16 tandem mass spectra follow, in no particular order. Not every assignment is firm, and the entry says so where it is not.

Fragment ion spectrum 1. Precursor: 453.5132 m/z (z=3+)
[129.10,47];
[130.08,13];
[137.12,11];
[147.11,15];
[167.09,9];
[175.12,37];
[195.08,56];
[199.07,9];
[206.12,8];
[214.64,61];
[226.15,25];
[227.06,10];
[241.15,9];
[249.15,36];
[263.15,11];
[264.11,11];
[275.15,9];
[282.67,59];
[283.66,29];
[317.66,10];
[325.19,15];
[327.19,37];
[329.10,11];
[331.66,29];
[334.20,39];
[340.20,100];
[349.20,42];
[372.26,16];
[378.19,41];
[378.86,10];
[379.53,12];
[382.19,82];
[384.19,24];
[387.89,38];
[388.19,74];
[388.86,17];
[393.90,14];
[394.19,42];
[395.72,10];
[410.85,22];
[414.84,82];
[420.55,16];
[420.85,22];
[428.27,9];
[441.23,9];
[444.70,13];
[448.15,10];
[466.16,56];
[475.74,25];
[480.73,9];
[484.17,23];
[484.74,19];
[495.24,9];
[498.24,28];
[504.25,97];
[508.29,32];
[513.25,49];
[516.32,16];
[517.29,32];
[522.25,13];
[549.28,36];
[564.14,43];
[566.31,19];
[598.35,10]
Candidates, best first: {"HGS[Phospho]SDISS[Phospho]PRR": "55%", "HGSS[Phospho]DISS[Phospho]PRR": "35%"}
Fragment ions, assuming the first: 167.09 is a2, 175.12 is y1, 195.08 is b2, 206.12 is y3-NH3^2, 214.64 is y3^2, 249.15 is y4-H3PO4^2, 264.11 is b3-H3PO4, 349.20 is y6-H3PO4^2, 420.85 is parent-H3PO4^3, 428.27 is y3, 466.16 is b5-H3PO4, 564.14 is b5

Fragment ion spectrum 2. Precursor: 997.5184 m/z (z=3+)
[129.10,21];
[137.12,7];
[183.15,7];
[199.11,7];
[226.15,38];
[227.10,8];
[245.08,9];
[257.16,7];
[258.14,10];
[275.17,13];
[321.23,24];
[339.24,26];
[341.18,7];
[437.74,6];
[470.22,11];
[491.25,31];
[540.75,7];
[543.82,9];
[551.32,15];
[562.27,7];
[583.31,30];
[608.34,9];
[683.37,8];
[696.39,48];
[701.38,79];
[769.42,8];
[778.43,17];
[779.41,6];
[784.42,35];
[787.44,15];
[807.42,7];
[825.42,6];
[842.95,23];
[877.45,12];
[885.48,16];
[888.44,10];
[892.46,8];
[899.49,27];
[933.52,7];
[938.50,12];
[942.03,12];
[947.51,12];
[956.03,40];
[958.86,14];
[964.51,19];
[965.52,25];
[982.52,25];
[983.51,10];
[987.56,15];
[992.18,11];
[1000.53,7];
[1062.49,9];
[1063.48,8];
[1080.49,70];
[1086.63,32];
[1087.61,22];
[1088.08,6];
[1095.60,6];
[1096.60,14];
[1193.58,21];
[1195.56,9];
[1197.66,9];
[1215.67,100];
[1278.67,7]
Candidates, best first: {"KPLPDHVSIVEPKDEILPTT[Phospho]PISEQK": "98%"}
Fragment ions: 129.10 is y1-H2O, 199.11 is int. PT, 226.15 is b2, 227.10 is int. EP, 245.08 is int. DE, 257.16 is y2-H2O, 258.14 is y2-NH3, 275.17 is y2, 321.23 is b3-H2O, 339.24 is b3, 341.18 is int. PKD, 437.74 is b8^2, 470.22 is int. EPKD, 491.25 is y4, 540.75 is y9^2, 543.82 is b10^2, 551.32 is b5, 583.31 is int. PKDEI, 608.34 is b11^2, 683.37 is y6-H2O, 696.39 is int. PKDEIL, 701.38 is y6, 778.43 is b14^2, 784.42 is y7-H3PO4, 787.44 is b7, 842.95 is b15^2, 888.44 is y15^2, 899.49 is b16^2, 947.51 is b17-NH3^2, 956.03 is b17^2, 982.52 is y9-H3PO4, 983.51 is y9-H3PO4 iso1, 987.56 is b9, 1062.49 is y9-H2O, 1063.48 is y9-NH3, 1080.49 is y9, 1086.63 is b10, 1095.60 is y10-H3PO4, 1096.60 is b20-H3PO4^2, 1193.58 is y10, 1197.66 is b11-H2O, 1215.67 is b11

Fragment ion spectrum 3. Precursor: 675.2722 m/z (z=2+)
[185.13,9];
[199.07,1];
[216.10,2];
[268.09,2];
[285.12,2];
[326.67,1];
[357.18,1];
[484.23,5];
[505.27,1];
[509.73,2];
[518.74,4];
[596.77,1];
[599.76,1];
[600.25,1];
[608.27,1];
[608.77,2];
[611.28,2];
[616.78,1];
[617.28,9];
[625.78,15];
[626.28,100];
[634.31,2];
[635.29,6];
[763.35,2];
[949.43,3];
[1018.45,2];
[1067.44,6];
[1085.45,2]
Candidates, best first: {"SQS[Phospho]WEER[Label:13C(6)15N(4)]GDR[Label:13C(6)15N(4)]": "99%"}
Fragment ions: 185.13 is y1, 199.07 is b2-NH3, 216.10 is b2, 285.12 is b3-H3PO4, 326.67 is y5^2, 357.18 is y3, 484.23 is y7^2, 505.27 is y4-H2O, 518.74 is y8-H3PO4^2, 611.28 is int. WEER[Label:13C(6)15N(4)], 626.28 is parent-H3PO4^2, 1067.44 is b9-H3PO4

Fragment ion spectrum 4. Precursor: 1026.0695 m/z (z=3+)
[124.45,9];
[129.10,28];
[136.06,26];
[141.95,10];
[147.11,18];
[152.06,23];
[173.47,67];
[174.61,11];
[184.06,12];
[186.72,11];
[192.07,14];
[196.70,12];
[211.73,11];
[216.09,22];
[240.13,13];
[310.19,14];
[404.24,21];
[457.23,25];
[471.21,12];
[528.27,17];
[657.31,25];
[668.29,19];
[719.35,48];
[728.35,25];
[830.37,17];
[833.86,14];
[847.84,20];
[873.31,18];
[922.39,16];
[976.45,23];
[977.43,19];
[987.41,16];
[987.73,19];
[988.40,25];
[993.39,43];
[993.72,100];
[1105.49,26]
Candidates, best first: unassigned

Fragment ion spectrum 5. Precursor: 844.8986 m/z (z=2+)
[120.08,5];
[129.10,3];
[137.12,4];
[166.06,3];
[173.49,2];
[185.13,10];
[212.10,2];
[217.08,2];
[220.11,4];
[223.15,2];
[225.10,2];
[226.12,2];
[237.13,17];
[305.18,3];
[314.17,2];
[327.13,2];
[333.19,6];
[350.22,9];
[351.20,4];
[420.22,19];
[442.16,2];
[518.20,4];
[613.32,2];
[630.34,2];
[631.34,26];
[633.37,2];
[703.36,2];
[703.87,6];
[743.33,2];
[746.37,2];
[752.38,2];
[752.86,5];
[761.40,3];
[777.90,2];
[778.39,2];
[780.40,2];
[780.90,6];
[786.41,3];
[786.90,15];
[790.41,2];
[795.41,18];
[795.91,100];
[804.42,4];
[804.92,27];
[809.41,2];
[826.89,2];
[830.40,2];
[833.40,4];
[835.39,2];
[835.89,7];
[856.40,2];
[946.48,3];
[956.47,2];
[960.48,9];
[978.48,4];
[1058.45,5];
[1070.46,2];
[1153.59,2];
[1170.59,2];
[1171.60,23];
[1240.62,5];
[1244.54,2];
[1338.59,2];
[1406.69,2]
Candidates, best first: {"SPR[Label:13C(6)15N(4)]S[Phospho]PQLSDFGLER[Label:13C(6)15N(4)]": "95%"}
Fragment ions: 120.08 is Imm-F, 185.13 is y1, 226.12 is int. PQ, 314.17 is y2, 333.19 is b3-H2O, 351.20 is b3, 420.22 is b4-H3PO4, 518.20 is b4, 631.34 is y5, 746.37 is y6, 795.91 is parent-H3PO4^2, 833.40 is y7, 835.89 is parent-H2O^2, 856.40 is b7, 946.48 is y8, 960.48 is b9-H3PO4, 1058.45 is b9, 1153.59 is y10-H2O, 1171.60 is y10, 1240.62 is y11-H3PO4, 1244.54 is b11-H2O, 1338.59 is y11, 1406.69 is b13-H3PO4

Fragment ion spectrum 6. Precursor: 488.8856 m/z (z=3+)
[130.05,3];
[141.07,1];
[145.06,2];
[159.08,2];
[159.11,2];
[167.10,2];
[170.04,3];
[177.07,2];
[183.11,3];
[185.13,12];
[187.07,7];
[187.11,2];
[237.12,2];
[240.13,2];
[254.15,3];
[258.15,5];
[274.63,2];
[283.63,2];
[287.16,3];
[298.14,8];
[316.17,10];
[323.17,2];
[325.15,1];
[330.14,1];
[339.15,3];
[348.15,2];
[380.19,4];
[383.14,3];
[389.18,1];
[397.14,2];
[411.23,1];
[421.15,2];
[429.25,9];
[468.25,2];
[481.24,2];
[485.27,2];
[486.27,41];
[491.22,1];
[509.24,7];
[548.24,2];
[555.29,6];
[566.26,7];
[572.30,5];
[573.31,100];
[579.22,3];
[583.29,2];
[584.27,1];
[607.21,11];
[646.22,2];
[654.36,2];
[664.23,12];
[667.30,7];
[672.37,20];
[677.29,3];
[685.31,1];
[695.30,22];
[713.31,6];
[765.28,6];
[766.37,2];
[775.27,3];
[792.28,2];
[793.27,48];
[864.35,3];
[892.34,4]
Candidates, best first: {"SR[Label:13C(6)15N(4)]S[Phospho]GEGEVSGLMR[Label:13C(6)15N(4)]": "99%"}
Fragment ions: 145.06 is int. SG, 159.08 is int. GE-CO, 159.11 is int. VS-CO, 185.13 is y1, 187.07 is int. GE, 187.11 is int. VS, 237.12 is b2-NH3, 240.13 is int. SGL-H2O, 254.15 is b2, 258.15 is int. SGL, 283.63 is b6-H3PO4^2, 287.16 is y5^2, 316.17 is y2, 323.17 is b3-H3PO4, 348.15 is b7-H3PO4^2, 380.19 is b4-H3PO4, 389.18 is int. SGLM, 397.14 is b7^2, 421.15 is b3, 429.25 is y3, 486.27 is y4, 509.24 is b5-H3PO4, 555.29 is y5-H2O, 566.26 is b6-H3PO4, 573.31 is y5, 579.22 is a5, 607.21 is b5, 646.22 is b6-H2O, 654.36 is y6-H2O, 664.23 is b6, 672.37 is y6, 695.30 is b7-H3PO4, 765.28 is a7, 775.27 is b7-H2O, 793.27 is b7, 864.35 is a8, 892.34 is b8

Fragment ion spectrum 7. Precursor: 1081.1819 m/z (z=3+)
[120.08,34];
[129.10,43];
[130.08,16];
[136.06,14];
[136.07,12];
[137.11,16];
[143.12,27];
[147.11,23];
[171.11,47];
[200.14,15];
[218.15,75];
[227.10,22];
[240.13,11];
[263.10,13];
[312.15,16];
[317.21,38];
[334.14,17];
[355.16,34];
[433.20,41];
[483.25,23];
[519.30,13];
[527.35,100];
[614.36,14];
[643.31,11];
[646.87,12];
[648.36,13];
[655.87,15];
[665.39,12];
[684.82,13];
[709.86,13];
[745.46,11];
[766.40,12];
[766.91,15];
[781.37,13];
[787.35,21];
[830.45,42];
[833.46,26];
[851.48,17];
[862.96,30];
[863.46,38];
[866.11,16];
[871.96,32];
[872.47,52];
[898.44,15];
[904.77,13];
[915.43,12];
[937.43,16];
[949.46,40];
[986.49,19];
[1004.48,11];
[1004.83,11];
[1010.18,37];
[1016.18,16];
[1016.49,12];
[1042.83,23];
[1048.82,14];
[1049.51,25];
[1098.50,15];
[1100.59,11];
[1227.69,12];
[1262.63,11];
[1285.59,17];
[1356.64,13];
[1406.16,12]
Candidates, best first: {"VAFDPEQKPLHGVLKT[Phospho]PTSS[Phospho]PASS[Phospho]PLVAK": "35%", "VAFDPEQKPLHGVLKT[Phospho]PTSS[Phospho]PAS[Phospho]SPLVAK": "30%", "VAFDPEQKPLHGVLKT[Phospho]PTS[Phospho]SPASS[Phospho]PLVAK": "10%", "VAFDPEQKPLHGVLKT[Phospho]PTS[Phospho]SPAS[Phospho]SPLVAK": "5%"}
Fragment ions, assuming the first: 120.08 is Imm-F, 129.10 is y1-H2O, 130.08 is y1-NH3, 143.12 is a2, 147.11 is y1, 171.11 is b2, 200.14 is y2-H2O, 218.15 is y2, 227.10 is int. PE, 263.10 is int. FD, 317.21 is y3, 334.14 is int. AFD, 355.16 is int. PEQ, 433.20 is b4, 483.25 is int. PEQK, 527.35 is y5, 709.86 is b13^2, 766.40 is b14^2, 766.91 is b14^2 iso1, 781.37 is y7, 787.35 is b7, 830.45 is b15^2, 851.48 is y9-H3PO4, 871.96 is b16-H3PO4^2, 872.47 is b16-H3PO4^2 iso1, 915.43 is b8, 949.46 is y9, 1262.63 is b11, 1356.64 is y24^2

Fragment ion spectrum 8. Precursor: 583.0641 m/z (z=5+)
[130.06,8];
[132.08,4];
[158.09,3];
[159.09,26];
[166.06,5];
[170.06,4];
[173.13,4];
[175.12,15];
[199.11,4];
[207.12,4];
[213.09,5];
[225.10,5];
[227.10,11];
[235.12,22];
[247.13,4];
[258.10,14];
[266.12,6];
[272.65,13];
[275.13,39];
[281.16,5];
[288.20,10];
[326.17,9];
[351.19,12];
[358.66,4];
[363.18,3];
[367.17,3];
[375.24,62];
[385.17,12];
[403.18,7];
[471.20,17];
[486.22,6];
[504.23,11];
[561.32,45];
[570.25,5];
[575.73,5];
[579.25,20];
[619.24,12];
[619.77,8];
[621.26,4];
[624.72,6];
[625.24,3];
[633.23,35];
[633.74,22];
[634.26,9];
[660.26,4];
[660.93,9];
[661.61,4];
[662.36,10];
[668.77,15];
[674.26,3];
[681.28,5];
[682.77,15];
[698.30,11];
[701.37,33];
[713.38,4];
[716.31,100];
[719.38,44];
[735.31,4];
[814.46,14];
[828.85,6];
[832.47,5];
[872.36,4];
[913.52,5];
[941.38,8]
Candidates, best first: {"HHQTPDPHQEENHS[Phospho]PEVIGTWSLR": "99%"}
Fragment ions: 158.09 is y1-NH3, 159.09 is Imm-W, 175.12 is y1, 199.11 is int. TP, 207.12 is int. PH-CO, 213.09 is int. PD, 227.10 is int. PE, 235.12 is int. PH, 247.13 is a2, 266.12 is int. HQ, 272.65 is y4-NH3^2, 275.13 is b2, 281.16 is y4^2, 288.20 is y2, 326.17 is int. PEV, 351.19 is y6-H2O^2, 358.66 is b6^2, 363.18 is int. PHQ, 367.17 is int. HQT, 375.24 is y3, 385.17 is b3-H2O, 403.18 is b3, 486.22 is b4-H2O, 504.23 is b4, 561.32 is y4, 621.26 is int. PHQEE, 660.93 is b16^3, 662.36 is y5, 698.30 is b6-H2O, 701.37 is y6-H2O, 716.31 is b6, 719.38 is y6, 735.31 is int. PHQEEN, 814.46 is y7-H2O, 828.85 is b14-H3PO4^2, 832.47 is y7, 913.52 is y8-H2O

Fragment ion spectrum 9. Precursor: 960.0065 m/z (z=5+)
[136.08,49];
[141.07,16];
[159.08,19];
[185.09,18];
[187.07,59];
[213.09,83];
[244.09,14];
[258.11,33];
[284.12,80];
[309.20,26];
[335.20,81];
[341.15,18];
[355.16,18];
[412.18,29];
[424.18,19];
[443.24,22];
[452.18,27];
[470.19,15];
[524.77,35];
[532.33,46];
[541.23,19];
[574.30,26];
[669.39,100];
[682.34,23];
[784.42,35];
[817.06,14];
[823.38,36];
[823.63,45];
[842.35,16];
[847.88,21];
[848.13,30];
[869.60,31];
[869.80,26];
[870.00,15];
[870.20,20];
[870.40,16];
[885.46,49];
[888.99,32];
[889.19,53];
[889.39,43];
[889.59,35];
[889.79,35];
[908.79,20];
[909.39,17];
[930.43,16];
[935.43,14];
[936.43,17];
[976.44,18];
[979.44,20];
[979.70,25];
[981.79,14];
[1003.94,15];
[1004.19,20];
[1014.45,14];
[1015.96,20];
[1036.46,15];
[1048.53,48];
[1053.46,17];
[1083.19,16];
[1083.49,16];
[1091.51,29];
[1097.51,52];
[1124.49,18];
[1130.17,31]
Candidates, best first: not identified

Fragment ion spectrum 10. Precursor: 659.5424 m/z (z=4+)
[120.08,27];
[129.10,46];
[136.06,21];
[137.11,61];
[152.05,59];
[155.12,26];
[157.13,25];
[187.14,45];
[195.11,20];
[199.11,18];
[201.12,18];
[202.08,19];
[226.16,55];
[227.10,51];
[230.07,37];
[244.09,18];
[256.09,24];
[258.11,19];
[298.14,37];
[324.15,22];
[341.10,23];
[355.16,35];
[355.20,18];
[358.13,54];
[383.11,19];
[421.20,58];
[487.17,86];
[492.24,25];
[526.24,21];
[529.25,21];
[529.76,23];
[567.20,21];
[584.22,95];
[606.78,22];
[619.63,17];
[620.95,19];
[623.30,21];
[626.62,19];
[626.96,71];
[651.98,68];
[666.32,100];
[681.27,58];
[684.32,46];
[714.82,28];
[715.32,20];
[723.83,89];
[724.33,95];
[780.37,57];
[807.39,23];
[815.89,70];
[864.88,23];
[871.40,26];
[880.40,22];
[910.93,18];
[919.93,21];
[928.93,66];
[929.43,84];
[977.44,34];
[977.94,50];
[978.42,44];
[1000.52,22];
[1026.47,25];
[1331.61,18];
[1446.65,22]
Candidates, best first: {"NDQEPPPEALDFS[Phospho]DDEK[Label:13C(6)15N(2)]EK[Label:13C(6)15N(2)]EAK[Label:13C(6)15N(2)]": "99%"}
Fragment ions: 120.08 is Imm-F, 137.11 is y1-H2O, 155.12 is y1, 195.11 is int. PP, 199.11 is int. EP-CO, 202.08 is a2, 226.16 is y2, 227.10 is int. EP, 230.07 is b2, 244.09 is int. DQ, 258.11 is int. QE, 298.14 is int. PEA, 324.15 is int. EPP, 341.10 is b3-NH3, 355.16 is int. QEP, 355.20 is y3, 358.13 is b3, 421.20 is int. EPPP, 487.17 is b4, 492.24 is int. PPPEA, 526.24 is int. PEALD, 567.20 is b5-NH3, 584.22 is b5, 623.30 is int. PPEALD, 666.32 is y11-H3PO4^2, 681.27 is b6, 715.32 is y11^2, 723.83 is y12-H3PO4^2, 724.33 is y12-H3PO4^2 iso1, 780.37 is y13-H3PO4^2, 815.89 is y14-H3PO4^2, 864.88 is y14^2, 880.40 is y15-H3PO4^2, 928.93 is y16-H3PO4^2, 929.43 is y16-H3PO4^2 iso1, 1000.52 is y8, 1446.65 is y12-H3PO4

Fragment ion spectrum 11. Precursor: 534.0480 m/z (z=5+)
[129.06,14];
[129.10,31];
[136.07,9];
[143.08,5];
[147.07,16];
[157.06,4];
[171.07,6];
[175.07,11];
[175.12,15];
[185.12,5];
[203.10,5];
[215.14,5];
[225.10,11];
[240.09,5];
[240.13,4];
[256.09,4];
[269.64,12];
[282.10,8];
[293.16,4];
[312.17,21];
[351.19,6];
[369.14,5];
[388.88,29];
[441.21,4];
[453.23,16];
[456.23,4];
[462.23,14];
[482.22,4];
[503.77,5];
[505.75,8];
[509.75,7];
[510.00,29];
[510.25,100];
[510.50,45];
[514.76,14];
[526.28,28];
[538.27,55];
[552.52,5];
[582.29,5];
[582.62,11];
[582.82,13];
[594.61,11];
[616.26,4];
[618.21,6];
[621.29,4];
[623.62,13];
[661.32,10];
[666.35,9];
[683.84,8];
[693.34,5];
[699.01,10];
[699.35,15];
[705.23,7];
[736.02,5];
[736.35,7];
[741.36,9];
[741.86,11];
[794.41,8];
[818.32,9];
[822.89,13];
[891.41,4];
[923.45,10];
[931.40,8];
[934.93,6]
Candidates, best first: {"SSS[Phospho]TELLSHYDSDIKEQKPEHR": "30%", "S[Phospho]SSTELLSHYDSDIKEQKPEHR": "20%", "SS[Phospho]STELLSHYDSDIKEQKPEHR": "20%", "SSST[Phospho]ELLSHYDSDIKEQKPEHR": "15%"}
Fragment ions, assuming the first: 136.07 is Imm-Y, 147.07 is a2, 157.06 is b2-H2O, 175.07 is b2, 175.12 is y1, 225.10 is int. SH, 269.64 is y4^2, 312.17 is y2, 351.19 is y8^3, 388.88 is y9^3, 441.21 is y3, 453.23 is y7-H2O^2, 456.23 is y11^3, 462.23 is y7^2, 526.28 is y8^2, 538.27 is y4, 582.82 is y9^2, 594.61 is y14^3, 623.62 is y15^3, 661.32 is y16^3, 666.35 is y5, 683.84 is y11^2, 699.01 is y17^3, 699.35 is y17^3 iso1, 741.36 is y12^2, 741.86 is y12^2 iso1, 794.41 is y6, 822.89 is y13^2, 891.41 is y14^2, 923.45 is y7, 934.93 is y15^2

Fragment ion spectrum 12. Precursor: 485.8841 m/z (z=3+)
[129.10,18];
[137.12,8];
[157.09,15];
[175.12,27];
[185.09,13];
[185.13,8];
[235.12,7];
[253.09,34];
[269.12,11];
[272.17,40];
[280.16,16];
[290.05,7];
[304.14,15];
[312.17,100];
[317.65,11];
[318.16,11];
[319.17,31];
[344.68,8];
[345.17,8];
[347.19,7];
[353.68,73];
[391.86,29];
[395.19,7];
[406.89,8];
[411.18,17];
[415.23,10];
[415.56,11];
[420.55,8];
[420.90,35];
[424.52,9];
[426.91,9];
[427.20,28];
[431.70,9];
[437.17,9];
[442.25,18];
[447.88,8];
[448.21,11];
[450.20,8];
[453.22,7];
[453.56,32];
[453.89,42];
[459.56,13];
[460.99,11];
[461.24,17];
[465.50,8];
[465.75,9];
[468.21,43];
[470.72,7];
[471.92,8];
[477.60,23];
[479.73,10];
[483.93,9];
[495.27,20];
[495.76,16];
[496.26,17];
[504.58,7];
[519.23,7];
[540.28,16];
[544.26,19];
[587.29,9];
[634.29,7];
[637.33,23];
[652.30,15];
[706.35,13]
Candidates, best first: {"SPHDSKS[Phospho]PLDHR": "98%"}
Fragment ions: 157.09 is a2, 175.12 is y1, 185.09 is b2, 304.14 is b3-H2O, 312.17 is y2, 317.65 is b6-H2O^2, 319.17 is y5^2, 353.68 is y6-H3PO4^2, 424.52 is y10^3, 427.20 is y3, 437.17 is b4, 453.22 is parent-H3PO4^3, 461.24 is y8-H3PO4^2, 468.21 is int. HDSK, 540.28 is y4, 587.29 is y10-H3PO4^2, 634.29 is b6-H2O, 637.33 is y5, 652.30 is b6, 706.35 is y6-H3PO4

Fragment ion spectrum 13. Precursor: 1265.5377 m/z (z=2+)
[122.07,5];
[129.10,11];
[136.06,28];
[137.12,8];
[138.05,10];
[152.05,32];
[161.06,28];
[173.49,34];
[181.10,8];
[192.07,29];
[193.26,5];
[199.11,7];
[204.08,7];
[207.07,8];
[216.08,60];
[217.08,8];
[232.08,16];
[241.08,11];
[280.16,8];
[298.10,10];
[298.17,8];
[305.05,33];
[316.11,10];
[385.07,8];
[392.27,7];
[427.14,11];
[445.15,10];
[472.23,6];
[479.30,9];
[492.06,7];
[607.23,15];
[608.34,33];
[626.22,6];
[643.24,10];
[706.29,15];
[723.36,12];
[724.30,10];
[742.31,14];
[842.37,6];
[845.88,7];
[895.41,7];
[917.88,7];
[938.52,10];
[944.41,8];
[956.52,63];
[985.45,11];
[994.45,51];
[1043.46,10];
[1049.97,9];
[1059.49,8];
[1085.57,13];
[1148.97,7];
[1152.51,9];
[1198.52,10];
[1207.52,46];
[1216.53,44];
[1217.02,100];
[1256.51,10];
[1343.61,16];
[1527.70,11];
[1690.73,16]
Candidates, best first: {"EGEEPTVYS[Phospho]DEEEPK[Label:13C(6)15N(2)]DESAR[Label:13C(6)15N(4)]K[Label:13C(6)15N(2)]": "99%"}
Fragment ions: 137.12 is y1-H2O, 280.16 is int. PTV-H2O, 298.10 is b3-H2O, 298.17 is int. PTV, 316.11 is b3, 392.27 is y3, 427.14 is b4-H2O, 445.15 is b4, 479.30 is y4, 608.34 is y5, 643.24 is b6, 723.36 is y6, 724.30 is b7-H2O, 742.31 is b7, 845.88 is y14-H3PO4^2, 895.41 is y15-H3PO4^2, 938.52 is y8-H2O, 944.41 is y15^2, 956.52 is y8, 994.45 is y17-H3PO4^2, 1043.46 is y17^2, 1085.57 is y9, 1216.53 is parent-H3PO4^2, 1217.02 is parent-H3PO4^2 iso1, 1256.51 is parent-H2O^2, 1343.61 is y11, 1527.70 is y13-H3PO4, 1690.73 is y14-H3PO4

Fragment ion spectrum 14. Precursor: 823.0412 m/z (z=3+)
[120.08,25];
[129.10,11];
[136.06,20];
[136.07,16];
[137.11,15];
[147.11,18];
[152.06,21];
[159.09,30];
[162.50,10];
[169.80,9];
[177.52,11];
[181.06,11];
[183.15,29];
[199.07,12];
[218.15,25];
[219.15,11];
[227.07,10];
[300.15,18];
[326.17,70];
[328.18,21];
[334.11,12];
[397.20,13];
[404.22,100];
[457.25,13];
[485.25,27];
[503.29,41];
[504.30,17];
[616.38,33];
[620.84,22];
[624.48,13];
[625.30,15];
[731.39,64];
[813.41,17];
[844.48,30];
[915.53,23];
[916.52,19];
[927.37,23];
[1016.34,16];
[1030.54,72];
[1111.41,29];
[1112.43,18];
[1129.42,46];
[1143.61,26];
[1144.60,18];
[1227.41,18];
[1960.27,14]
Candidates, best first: {"GAGWLS[Phospho]EDEDSPLDALDLVWAK": "65%", "GAGWLSEDEDS[Phospho]PLDALDLVWAK": "35%"}
Fragment ions, assuming the first: 129.10 is y1-H2O, 147.11 is y1, 159.09 is Imm-W, 218.15 is y2, 300.15 is int. LDA, 326.17 is int. PLD, 328.18 is int. DLV, 397.20 is int. PLDA, 404.22 is y3, 457.25 is a5, 485.25 is b5, 503.29 is y4, 616.38 is y5, 620.84 is y11^2, 731.39 is y6, 844.48 is y7, 915.53 is y8, 916.52 is y8 iso1, 927.37 is b9-H3PO4, 1030.54 is y9, 1129.42 is b11-H3PO4, 1143.61 is y10, 1144.60 is y10 iso1, 1227.41 is b11

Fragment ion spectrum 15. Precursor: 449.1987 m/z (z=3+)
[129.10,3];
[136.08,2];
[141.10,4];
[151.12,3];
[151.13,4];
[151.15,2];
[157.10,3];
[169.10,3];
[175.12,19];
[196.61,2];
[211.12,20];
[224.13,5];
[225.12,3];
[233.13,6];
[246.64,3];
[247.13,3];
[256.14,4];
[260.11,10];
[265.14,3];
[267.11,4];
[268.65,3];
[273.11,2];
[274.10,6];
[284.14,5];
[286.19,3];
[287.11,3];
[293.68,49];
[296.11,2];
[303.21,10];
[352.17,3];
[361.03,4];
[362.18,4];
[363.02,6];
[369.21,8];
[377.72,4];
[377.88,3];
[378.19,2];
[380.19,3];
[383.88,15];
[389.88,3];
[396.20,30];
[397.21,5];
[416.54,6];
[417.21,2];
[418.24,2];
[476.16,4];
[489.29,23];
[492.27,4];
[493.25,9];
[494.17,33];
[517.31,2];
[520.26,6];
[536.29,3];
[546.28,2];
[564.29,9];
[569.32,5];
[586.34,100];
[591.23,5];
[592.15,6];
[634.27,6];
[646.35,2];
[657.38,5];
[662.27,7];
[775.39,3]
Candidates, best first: {"S[Phospho]RTS[Phospho]PAPWKR": "75%", "SRT[Phospho]S[Phospho]PAPWKR": "15%", "S[Phospho]RT[Phospho]SPAPWKR": "10%"}
Fragment ions, assuming the first: 141.10 is int. PA-CO, 169.10 is int. PA, 175.12 is y1, 256.14 is int. PW-CO, 284.14 is int. PW, 286.19 is y2-NH3, 293.68 is y4^2, 296.11 is a2, 303.21 is y2, 369.21 is y6-NH3^2, 377.72 is y6^2, 416.54 is parent-H3PO4^3, 489.29 is y3, 494.17 is b4-H3PO4, 569.32 is y4-NH3, 586.34 is y4, 591.23 is b5-H3PO4, 592.15 is b4, 657.38 is y5, 662.27 is b6-H3PO4

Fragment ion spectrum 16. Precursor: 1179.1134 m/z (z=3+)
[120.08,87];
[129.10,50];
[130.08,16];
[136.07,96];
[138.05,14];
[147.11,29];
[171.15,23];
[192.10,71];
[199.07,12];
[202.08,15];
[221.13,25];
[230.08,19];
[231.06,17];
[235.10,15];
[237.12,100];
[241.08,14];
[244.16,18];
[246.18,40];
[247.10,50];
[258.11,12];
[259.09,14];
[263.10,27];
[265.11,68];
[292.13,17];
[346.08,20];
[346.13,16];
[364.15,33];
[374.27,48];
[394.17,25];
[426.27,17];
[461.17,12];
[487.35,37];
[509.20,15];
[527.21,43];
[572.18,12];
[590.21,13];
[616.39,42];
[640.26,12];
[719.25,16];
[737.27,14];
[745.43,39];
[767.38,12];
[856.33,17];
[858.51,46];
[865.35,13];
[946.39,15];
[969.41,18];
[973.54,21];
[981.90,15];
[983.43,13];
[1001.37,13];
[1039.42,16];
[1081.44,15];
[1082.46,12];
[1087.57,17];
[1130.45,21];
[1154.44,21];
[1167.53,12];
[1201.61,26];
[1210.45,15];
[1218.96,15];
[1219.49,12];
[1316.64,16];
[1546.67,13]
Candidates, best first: {"YTFDFS[Phospho]EEEDDDADDDDDDNNDLEELKVK": "98%"}
Fragment ions: 120.08 is Imm-F, 129.10 is y1-H2O, 130.08 is y1-NH3, 136.07 is Imm-Y, 147.11 is y1, 202.08 is int. DN-CO, 230.08 is int. DN, 231.06 is int. DD, 235.10 is int. FD-CO, 237.12 is a2, 241.08 is int. EE-H2O, 246.18 is y2, 247.10 is b2-H2O, 259.09 is int. EE, 263.10 is int. FD, 265.11 is b2, 346.08 is int. DDD, 346.13 is int. TFD-H2O, 364.15 is int. TFD, 374.27 is y3, 394.17 is b3-H2O, 487.35 is y4, 509.20 is b4-H2O, 527.21 is b4, 616.39 is y5, 745.43 is y6, 858.51 is y7, 946.39 is y16^2, 973.54 is y8, 981.90 is y17^2, 1001.37 is b8-H3PO4, 1039.42 is y18^2, 1087.57 is y9, 1154.44 is y20^2, 1201.61 is y10, 1210.45 is y21-NH3^2, 1218.96 is y21^2, 1316.64 is y11, 1546.67 is y13

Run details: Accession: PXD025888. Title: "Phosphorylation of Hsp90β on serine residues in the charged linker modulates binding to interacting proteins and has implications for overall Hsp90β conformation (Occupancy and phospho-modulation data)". The sample under study is from Homo sapiens. Acquired on Orbitrap Fusion.